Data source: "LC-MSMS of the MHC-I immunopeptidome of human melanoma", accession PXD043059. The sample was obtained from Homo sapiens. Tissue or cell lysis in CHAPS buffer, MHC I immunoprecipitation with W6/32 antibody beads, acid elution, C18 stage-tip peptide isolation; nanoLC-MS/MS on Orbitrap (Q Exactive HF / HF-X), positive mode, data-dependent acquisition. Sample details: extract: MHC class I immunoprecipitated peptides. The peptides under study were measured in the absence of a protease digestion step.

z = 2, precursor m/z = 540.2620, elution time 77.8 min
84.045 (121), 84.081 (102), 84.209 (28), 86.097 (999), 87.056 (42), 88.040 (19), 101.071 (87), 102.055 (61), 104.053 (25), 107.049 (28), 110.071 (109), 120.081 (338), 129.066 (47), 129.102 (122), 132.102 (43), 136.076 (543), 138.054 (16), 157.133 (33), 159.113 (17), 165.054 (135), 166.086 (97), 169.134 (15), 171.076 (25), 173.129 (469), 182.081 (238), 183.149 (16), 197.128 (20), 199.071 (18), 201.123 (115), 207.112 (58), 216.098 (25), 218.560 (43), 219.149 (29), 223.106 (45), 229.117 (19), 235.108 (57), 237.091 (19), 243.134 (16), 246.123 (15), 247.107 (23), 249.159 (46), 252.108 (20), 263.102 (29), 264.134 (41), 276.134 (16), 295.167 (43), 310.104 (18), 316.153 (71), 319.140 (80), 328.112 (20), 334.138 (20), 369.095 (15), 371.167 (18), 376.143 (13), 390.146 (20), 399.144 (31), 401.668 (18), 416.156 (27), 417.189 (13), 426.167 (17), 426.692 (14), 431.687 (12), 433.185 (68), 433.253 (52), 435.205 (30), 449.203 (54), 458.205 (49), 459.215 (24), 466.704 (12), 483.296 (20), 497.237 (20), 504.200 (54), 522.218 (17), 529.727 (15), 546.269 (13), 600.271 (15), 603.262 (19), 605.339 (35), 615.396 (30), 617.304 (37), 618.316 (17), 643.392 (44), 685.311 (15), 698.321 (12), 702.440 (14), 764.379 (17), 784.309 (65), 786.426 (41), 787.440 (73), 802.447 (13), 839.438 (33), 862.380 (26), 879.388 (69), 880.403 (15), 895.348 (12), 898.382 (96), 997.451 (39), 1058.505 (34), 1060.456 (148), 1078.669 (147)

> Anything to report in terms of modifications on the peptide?
No reportable modification.

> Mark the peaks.
y1 +Y	182.081
y2 +H	319.140
y3 +N	433.185
y4 +I	546.269
y5 +A	617.304
y6 +F	764.379
y7 +D	879.388
b2 +SL	201.123
b3 +D	316.153
y3-NH3	416.156
y5-NH3	600.271
y7-NH3	862.380
y7-NH3++	431.687
a2	173.129
internal LD	229.117
internal DF-CO	235.108
internal NH	252.108
internal DF	263.102
internal DFA	334.138
Imm-L/I	86.097
Imm-N	87.056
Imm-D	88.040
Imm-H	110.071
Imm-F	120.081
Imm-Y	136.076

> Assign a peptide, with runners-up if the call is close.
SLDFAINHY
Certainty: 99%
Next best: nothing close

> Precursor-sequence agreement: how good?
Using the theoretical m/z of 540.2615, one obtains an error of +1.0 ppm.

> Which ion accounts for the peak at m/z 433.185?
Ion: y3. m/z: 433.185. Corresponds to the last 3 residues (NHY), charge 1+.

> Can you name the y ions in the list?
y1, y2, y3, y4, y5, y6 and y7.